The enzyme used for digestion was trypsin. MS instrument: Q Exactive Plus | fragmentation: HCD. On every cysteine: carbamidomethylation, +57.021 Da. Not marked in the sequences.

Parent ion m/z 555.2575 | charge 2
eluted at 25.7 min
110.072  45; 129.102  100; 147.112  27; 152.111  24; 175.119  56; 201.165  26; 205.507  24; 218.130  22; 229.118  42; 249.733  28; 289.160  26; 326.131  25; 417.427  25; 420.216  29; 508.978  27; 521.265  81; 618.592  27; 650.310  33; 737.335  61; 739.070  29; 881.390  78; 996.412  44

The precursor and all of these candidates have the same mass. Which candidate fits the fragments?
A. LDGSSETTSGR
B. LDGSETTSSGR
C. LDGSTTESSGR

LDGSSETTSGR, candidate A. Matching the b and y ions to the spectrum gives 8 for A, 5 for B and 5 for C.

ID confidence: 99%
Peak annotations:
m/z 521.27: y5
m/z 881.39: y9
m/z 737.34: y7
m/z 175.12: y1
m/z 996.41: y10
m/z 229.12: b2
m/z 650.31: y6
m/z 420.22: y4